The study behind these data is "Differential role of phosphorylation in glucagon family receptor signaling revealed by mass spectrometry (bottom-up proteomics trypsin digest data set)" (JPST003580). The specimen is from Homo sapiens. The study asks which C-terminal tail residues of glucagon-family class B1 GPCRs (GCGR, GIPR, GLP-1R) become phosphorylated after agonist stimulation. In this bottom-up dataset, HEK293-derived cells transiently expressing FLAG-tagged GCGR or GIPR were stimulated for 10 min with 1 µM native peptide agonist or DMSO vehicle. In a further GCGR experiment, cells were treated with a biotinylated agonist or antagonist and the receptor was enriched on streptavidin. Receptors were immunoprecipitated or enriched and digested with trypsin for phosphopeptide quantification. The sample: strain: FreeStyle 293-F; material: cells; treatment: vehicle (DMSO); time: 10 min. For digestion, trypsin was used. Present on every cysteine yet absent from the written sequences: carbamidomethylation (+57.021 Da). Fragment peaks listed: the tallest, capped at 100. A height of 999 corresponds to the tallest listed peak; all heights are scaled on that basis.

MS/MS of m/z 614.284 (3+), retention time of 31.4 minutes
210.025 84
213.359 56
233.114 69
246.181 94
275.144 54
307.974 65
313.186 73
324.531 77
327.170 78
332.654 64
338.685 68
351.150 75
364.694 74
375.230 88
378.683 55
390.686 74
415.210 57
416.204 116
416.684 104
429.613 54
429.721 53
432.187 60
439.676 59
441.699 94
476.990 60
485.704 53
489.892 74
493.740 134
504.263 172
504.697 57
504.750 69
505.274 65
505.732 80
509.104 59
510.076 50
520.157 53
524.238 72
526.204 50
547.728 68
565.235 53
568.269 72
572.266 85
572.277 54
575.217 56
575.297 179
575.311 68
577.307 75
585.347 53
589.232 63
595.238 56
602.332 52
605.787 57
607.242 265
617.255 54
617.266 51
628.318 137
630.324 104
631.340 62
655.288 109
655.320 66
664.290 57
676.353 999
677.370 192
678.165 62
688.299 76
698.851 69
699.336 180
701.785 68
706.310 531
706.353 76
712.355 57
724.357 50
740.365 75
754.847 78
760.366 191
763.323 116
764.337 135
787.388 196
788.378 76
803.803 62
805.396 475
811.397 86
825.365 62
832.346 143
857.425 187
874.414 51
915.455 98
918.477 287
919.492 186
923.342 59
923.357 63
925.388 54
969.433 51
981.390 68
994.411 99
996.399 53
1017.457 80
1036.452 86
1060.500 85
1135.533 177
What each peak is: {"246.181": "y2 +VK", "375.230": "y3 +E", "504.263": "y4 +E", "575.297": "y5 +A", "676.353": "y6 +T", "338.685": "y6(2+)", "805.396": "y7 +E", "918.477": "y8 +L", "1135.533": "y10 +GC", "568.269": "y10(2+)", "607.242": "b5", "706.310": "b6 +V", "763.323": "b7 +G", "923.357": "b8 +C", "1036.452": "b9 +L", "787.388": "y7-H2O", "788.378": "y7-NH3", "1060.500": "y9-H2O", "589.232": "b5-H2O", "688.299": "b6-H2O", "699.336": "b7-CH4SO"}
Top candidate: KM[Oxidation]EDSVGCLETAEEVK - very strong
Formula: C74H125N19O31S2 | Calculated mass: 1839.8230 Da | Share of listed intensity explained: 42% | Source protein: Myosin-9 (MYH9, P35579) | Species: Homo sapiens | Order not shown by the fragments: K1-S5, V15-K16